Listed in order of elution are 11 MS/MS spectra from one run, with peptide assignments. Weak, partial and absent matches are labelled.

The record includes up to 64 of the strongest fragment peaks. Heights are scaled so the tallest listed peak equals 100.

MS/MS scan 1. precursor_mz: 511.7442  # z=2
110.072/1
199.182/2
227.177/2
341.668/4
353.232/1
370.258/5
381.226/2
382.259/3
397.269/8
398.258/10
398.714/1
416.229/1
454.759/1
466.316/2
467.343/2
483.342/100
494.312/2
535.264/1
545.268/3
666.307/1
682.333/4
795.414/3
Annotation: {"535.264": "y5", "666.307": "y6"}
Best hit: LDQMVM(ox)GGR (fairly confident, 85%) / LDQM(ox)VMGGR (doubtful, 5%)
Same sequence; the site is what is uncertain.

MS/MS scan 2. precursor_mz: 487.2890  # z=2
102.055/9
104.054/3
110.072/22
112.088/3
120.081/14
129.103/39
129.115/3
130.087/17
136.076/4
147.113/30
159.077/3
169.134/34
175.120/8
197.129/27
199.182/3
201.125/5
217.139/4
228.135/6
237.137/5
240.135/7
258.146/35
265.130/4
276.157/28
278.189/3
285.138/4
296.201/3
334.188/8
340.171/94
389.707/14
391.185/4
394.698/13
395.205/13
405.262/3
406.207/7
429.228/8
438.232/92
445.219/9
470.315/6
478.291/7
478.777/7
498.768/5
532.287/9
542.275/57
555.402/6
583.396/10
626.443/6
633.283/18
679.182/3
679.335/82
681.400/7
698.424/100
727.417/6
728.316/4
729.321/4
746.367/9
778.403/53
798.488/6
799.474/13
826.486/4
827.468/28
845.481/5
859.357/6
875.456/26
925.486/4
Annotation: {"102.055": "imm E", "112.088": "imm R-NH3", "129.103": "y1-H2O", "129.115": "a1", "130.087": "y1-NH3", "147.113": "y1", "258.146": "y2-H2O", "276.157": "y2", "391.185": "y3", "470.315": "b4", "478.291": "p-H2O++", "478.777": "p-NH3++", "555.402": "a5", "583.396": "b5", "681.400": "b6-NH3", "698.424": "b6", "799.474": "a7", "827.468": "b7"}
Best hit: RLLSLDEK (confident, 98%)
Likely also present: VPVHFYGR, charge 2, m/z 487.77; its peaks: y1 175.120, b2 197.129, b3 296.201, y3 395.205, y4 542.275, y5 679.335, y6 778.403, y7 875.456

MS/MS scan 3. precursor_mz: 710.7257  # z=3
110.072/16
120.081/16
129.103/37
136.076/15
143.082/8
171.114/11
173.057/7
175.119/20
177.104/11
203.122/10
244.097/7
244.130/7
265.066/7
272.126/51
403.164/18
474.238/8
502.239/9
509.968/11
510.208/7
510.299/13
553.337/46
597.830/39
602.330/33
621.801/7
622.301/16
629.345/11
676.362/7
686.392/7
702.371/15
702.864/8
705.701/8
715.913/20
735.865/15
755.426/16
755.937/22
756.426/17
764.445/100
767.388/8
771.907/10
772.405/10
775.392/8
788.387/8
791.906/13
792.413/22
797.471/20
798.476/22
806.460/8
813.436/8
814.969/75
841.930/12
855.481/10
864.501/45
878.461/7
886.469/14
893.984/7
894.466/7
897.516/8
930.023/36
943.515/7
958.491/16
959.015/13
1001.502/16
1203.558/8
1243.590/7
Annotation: {"110.072": "imm H", "173.057": "b2", "175.119": "y1", "244.130": "a3", "272.126": "b3", "403.164": "b4", "474.238": "a5", "502.239": "b5", "553.337": "y10++", "602.330": "y11-NH3++", "715.913": "y13++", "755.937": "y14-NH3++", "764.445": "y14++", "771.907": "b15++", "772.405": "b15++ iso1", "806.460": "y15-NH3++", "814.969": "y15++", "864.501": "y16++", "930.023": "y17++"}
Best hit: DGVMVTPPLDGHILPGVTRR (fairly confident, 90%)

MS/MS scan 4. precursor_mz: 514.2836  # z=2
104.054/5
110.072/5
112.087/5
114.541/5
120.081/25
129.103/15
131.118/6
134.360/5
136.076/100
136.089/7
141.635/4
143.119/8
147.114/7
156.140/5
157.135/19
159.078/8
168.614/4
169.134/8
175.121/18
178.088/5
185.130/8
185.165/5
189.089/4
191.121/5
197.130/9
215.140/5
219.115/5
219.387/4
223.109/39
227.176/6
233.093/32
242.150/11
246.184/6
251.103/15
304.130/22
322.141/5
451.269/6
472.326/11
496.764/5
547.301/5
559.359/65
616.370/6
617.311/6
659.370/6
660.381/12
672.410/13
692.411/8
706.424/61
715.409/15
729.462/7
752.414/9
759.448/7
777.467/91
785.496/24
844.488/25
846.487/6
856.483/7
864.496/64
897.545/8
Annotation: {"112.087": "imm R-NH3", "120.081": "imm F", "136.076": "imm Y", "157.135": "int. AI-CO", "159.078": "int. SA", "175.121": "y1", "185.130": "int. AI", "219.115": "int. AF", "223.109": "a2", "227.176": "int. IL", "233.093": "b2-H2O", "251.103": "b2", "304.130": "b3-H2O", "322.141": "b3", "472.326": "y4", "559.359": "y5", "706.424": "y6", "759.448": "y7-H2O", "777.467": "y7", "846.487": "y8-H2O", "864.496": "y8"}
Best hit: YSAFSAILR (confident, 99%)

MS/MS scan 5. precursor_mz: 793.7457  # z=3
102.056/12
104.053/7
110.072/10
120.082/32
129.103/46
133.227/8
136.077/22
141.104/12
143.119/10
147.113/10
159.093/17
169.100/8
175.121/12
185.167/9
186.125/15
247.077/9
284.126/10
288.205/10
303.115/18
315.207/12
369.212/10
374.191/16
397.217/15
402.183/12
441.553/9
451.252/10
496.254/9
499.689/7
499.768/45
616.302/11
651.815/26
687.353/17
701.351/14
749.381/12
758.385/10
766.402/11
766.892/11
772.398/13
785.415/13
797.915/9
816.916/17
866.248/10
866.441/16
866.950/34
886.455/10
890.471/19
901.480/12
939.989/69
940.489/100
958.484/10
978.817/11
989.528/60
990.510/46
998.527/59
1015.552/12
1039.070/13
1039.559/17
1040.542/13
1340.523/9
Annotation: {"102.056": "imm E", "104.053": "imm M", "120.082": "imm F", "175.121": "y1", "288.205": "y2", "303.115": "b3", "374.191": "a4", "402.183": "b4", "499.768": "y8-NH3++", "766.402": "y13++", "816.916": "y14++", "866.441": "y15++", "939.989": "y16++", "940.489": "y16++ iso1", "989.528": "y17++", "998.527": "y8-NH3", "1015.552": "y8", "1039.070": "y18++"}
Best hit: GMNVVFVTTAQTDEEARELLR (fairly confident, 90%)

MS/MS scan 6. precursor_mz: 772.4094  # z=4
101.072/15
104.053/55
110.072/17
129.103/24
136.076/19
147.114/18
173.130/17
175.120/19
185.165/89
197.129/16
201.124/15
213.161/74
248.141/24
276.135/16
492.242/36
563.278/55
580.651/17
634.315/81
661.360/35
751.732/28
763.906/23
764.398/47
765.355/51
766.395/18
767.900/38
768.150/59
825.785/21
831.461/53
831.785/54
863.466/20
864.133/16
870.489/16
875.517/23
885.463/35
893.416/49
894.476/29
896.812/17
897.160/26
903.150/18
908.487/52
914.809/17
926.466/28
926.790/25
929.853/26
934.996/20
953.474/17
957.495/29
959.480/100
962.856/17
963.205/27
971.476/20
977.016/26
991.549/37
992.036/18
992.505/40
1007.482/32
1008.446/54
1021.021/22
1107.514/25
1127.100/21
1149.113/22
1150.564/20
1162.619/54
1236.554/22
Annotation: {"101.072": "a1", "104.053": "imm M", "110.072": "imm H", "129.103": "y1-H2O", "147.114": "y1", "248.141": "a2", "276.135": "b2", "767.900": "p-H2O++++", "768.150": "p-NH3++++", "831.461": "y22+++", "875.517": "y7", "908.487": "y16++", "977.016": "y17++"}
Best hit: QFMSTPVIMVHPNDTIADTIALMREKK (tentative, 60%)
Likely also present: IVVAYDKTGKPITTHDLEVDGAMAAWMR, charge 4, m/z 772.90; its peaks: y1 175.120, b2 213.161, y3 492.242, y4 563.278, y5 634.315, b6 661.360, y6 765.355, y8 893.416, y9 1008.446, y10 1107.514, y11 1236.554

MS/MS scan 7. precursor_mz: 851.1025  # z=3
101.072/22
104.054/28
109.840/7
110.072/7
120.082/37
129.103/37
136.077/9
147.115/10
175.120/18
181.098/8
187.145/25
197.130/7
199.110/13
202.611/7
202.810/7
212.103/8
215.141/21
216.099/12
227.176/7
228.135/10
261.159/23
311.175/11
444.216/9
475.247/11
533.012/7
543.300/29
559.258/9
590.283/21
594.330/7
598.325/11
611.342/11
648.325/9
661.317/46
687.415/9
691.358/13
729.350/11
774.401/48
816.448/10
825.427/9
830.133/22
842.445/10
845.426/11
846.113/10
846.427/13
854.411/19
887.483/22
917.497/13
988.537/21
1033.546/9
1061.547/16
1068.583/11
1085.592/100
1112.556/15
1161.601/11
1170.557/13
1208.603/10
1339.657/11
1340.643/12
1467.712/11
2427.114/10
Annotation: {"101.072": "imm Q", "104.054": "imm M", "120.082": "imm F", "129.103": "y1-H2O", "147.115": "y1", "181.098": "int. PT-H2O", "187.145": "a2", "197.130": "b2-H2O", "199.110": "int. PT", "215.141": "b2", "216.099": "int. TN", "227.176": "int. IL", "261.159": "y2", "311.175": "b3-H2O", "475.247": "y4", "543.300": "y10++", "590.283": "y5", "598.325": "y11-H2O++", "611.342": "int. PTILAD", "661.317": "y6", "774.401": "y7", "845.426": "p-NH3+++", "887.483": "y8", "988.537": "y9", "1068.583": "y10-NH3", "1085.592": "y10"}
Best hit: LTNNGLDKGFFMQPTILADVDNK (fairly confident, 90%)

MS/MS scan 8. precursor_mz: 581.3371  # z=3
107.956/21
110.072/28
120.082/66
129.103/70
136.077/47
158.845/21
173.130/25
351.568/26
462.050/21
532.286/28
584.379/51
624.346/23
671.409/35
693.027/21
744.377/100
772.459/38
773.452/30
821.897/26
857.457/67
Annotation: {"120.082": "imm F", "129.103": "y1-H2O", "532.286": "b4", "584.379": "y5", "671.409": "y6", "744.377": "b6", "772.459": "y7", "857.457": "b7"}
Best hit: RLDFPDLLTSPLQVK (fairly confident, 90%)

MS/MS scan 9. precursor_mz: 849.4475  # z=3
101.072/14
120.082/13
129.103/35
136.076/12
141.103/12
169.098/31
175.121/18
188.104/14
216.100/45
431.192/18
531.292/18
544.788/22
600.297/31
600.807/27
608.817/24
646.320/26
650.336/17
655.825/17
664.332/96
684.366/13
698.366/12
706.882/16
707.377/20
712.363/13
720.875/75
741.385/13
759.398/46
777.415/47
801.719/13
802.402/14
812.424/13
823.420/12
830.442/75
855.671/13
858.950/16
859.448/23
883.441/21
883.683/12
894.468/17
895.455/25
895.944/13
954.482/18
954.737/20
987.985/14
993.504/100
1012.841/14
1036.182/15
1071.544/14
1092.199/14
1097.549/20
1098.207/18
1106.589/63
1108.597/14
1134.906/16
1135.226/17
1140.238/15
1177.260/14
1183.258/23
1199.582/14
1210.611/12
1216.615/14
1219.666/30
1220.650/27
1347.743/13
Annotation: {"101.072": "imm Q", "120.082": "imm F", "136.076": "imm Y", "175.121": "y1", "531.292": "y4", "544.788": "y9-H2O++", "600.297": "b12++", "646.320": "y5", "655.825": "b13-NH3++", "664.332": "b13++", "684.366": "b6", "712.363": "b14-NH3++", "720.875": "b14++", "741.385": "b7", "759.398": "y6", "777.415": "b15++", "812.424": "b8", "830.442": "y7", "858.950": "b16++", "859.448": "y15-NH3++", "894.468": "b17++", "895.455": "b9-H2O", "993.504": "y8", "1071.544": "b11", "1106.589": "y9", "1219.666": "y10", "1347.743": "y11"}
Best hit: HRTAFAGATTGQQLLYALDEQVR (confident, 99%)

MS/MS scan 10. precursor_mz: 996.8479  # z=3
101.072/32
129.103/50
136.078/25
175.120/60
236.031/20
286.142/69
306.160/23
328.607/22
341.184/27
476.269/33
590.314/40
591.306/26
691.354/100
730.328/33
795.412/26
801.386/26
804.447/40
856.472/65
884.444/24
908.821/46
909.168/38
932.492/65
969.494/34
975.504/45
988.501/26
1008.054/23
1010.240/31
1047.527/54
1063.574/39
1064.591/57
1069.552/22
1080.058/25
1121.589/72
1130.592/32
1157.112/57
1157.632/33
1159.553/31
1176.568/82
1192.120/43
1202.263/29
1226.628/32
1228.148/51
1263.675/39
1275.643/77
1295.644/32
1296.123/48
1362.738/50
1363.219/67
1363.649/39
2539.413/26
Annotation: {"101.072": "imm Q", "129.103": "a2", "175.120": "y1", "286.142": "b3", "306.160": "y2", "590.314": "y5", "691.354": "y6", "730.328": "b7", "804.447": "y7", "932.492": "y8", "1047.527": "y9", "1121.589": "y20-NH3++", "1159.553": "y10-NH3", "1176.568": "y10", "1275.643": "y11", "1295.644": "y23++"}
Best hit: VGEISEDPSTKDLTLQVEDQLTGNIMR (fairly confident, 90%)

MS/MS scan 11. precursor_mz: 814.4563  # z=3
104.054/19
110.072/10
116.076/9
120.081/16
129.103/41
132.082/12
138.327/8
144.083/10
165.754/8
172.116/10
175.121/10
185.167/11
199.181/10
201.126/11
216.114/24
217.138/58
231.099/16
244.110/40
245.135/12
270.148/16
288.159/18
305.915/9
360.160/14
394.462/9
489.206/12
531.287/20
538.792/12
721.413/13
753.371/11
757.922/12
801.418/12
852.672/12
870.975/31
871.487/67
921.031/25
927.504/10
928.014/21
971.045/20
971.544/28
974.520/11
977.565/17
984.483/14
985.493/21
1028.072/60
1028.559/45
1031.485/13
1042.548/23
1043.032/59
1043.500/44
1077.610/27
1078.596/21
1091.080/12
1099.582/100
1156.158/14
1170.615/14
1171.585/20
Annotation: {"175.121": "y1", "270.148": "b3-H2O", "288.159": "b3", "531.287": "y5", "721.413": "y13++", "870.975": "y16++", "871.487": "b9", "927.504": "y9-NH3", "971.045": "y18++", "971.544": "y18++ iso1", "1028.072": "y19++", "1077.610": "y20++"}
Best hit: SSLVNSLLGEERVIVSNIPGTTR (fairly confident, 90%)

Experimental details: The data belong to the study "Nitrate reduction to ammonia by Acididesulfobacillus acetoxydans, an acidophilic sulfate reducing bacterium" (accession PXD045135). The material is from Acididesulfobacillus acetoxydans. The sample: strain: DSM 29876; material: cells; medium: anoxic basal medium with glycerol and yeast extract; time: mid-exponential phase; treatment: nitrate as electron acceptor (20 mM nitrate). Enzyme used for proteolysis: trypsin. Mass spectrometer: Orbitrap Exploris 480. Fragmentation method: HCD.